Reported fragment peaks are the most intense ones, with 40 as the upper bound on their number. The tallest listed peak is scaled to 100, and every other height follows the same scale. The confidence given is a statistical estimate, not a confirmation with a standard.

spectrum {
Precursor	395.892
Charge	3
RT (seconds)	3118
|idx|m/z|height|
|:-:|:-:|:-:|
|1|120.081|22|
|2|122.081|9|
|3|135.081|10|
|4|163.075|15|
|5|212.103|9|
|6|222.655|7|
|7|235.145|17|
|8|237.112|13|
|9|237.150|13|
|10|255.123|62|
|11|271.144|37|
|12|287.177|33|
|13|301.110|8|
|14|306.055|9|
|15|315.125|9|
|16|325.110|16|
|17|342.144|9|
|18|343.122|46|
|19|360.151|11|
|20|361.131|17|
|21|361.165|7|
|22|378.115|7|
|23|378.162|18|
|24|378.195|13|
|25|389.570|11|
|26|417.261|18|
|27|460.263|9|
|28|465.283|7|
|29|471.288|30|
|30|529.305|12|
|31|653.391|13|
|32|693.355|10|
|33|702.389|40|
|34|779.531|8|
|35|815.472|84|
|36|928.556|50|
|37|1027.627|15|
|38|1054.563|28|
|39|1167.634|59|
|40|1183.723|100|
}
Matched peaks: {"y3²⁺": 222.655, "y4²⁺": 287.177, "y8²⁺": 529.305, "y5": 702.389, "y6": 815.472, "y7": 928.556, "b8": 1054.563}
Assignment: QEILEERRL
How sure: 99%
Calculated mass: 1184.6513 Da; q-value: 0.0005; Species: Homo sapiens; Precursor neutral mass: 1184.654 Da

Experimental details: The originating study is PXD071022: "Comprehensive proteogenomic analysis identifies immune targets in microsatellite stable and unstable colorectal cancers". The sample material stems from Homo sapiens. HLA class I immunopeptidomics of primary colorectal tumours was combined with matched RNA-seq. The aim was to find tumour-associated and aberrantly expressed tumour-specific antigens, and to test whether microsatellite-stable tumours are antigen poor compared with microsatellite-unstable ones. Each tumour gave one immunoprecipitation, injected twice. The sample: material: primary tumor tissue (sigmoid colon); clinical group: colon adenocarcinoma; extract: HLA class I peptides (W6/32 immunoprecipitation). No digest: the peptides were measured without adding a protease. Acquired on Orbitrap Ascend.